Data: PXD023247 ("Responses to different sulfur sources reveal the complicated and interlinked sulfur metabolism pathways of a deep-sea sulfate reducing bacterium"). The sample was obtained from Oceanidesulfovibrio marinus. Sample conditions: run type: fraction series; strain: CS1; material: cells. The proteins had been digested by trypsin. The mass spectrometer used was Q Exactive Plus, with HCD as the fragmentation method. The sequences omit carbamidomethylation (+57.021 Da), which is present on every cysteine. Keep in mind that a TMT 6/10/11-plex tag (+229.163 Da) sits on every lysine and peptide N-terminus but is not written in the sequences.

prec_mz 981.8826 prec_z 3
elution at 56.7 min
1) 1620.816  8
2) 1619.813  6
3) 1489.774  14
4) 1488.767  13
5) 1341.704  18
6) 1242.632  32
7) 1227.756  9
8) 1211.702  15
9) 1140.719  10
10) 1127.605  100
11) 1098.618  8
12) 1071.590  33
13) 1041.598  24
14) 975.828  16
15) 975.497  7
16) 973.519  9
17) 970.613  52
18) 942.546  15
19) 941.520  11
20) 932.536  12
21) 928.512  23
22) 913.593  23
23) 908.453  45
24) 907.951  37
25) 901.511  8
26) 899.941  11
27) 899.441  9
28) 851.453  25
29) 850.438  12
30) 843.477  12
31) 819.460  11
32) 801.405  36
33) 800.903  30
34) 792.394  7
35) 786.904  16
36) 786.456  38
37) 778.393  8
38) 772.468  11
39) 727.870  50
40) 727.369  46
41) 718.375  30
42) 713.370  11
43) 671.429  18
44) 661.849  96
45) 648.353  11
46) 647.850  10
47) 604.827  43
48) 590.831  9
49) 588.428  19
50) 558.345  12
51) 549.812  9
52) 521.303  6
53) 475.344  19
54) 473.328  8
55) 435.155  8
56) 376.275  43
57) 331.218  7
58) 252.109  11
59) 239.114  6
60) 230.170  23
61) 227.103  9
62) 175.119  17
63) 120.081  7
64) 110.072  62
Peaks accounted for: y1 +K at 376.275, y2 +V at 475.344, y3 +L at 588.428, y6 +PEV at 913.593, y7 +G at 970.613, y9 +GI at 1140.719, y10 +S at 1227.756, b4 at 718.375, b6 +PI at 928.512, b7 +I at 1041.598, b8 +G at 1098.618, b9 +I at 1211.702, internal TM[Oxidation]GE at 435.155, cleaved tag at 230.170
Likeliest peptide: M[Oxidation]NNLPIIGITM[Oxidation]GEASGIGPEVLVK 0.99
Modifications: oxidation on M1 and oxidation on M11; Elemental formula: C124[13C]8H225N29[15N]2O39S2; Share of listed intensity explained: 22%; Bond coverage: 12 of 23; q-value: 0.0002; Residues whose order the peaks leave open: M1-L4, P5-I6, T10-A14, G16-I17, P19-V21
Another precursor seems to contribute: TLNINGVEHNMFVDPEESLANVLR (3+, m/z 980.84): y1 at 175.119, b3 at 558.345, b4 at 671.429, y7 at 772.468, y8 at 901.511, y10 at 1127.605, y11 at 1242.632, y12 at 1341.704, y13 at 1488.767, y14 at 1619.813